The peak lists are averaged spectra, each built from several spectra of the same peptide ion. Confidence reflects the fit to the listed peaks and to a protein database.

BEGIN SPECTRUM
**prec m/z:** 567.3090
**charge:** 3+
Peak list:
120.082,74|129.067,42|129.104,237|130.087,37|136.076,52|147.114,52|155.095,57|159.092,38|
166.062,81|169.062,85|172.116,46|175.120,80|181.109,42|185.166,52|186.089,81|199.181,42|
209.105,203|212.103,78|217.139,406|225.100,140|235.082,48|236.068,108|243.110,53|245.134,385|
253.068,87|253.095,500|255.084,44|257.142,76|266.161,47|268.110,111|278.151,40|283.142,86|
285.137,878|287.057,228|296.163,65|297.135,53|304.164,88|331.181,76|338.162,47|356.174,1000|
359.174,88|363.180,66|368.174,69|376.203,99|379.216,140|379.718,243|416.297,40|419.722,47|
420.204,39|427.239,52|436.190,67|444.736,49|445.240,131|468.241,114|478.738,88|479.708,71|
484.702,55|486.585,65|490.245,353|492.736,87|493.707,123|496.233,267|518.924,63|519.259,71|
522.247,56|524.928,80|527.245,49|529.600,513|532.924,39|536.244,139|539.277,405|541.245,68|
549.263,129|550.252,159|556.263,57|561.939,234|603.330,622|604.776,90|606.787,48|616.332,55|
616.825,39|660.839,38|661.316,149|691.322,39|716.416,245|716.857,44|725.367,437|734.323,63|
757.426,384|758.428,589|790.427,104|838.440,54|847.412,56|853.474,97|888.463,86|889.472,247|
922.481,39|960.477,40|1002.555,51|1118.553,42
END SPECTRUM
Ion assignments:
147.114 → y1 +K
790.427 → y7
889.472 → y8 +V
445.240 → y8++
1118.553 → y10 +DN
616.332 → y11++ +L
186.089 → b2 +GQ
243.110 → b3 +G
129.104 → y1-H2O
130.087 → y1-NH3
169.062 → b2-NH3
225.100 → b3-H2O
136.076 → immonium Y
616.825 → y11++ isotope
Likeliest peptide: GQGLILDNVSAGYHKK [0.90]
Modified residues: none | Molecular formula: C75H122N22O23 | Calculated monoisotopic mass: 1698.9053 Da | Matched intensity: 10% | Order taken from the database: G1-Q2, D7-N8, S10-K15

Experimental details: The sample under study is from Escherichia coli. Fragmentation mode: HCD.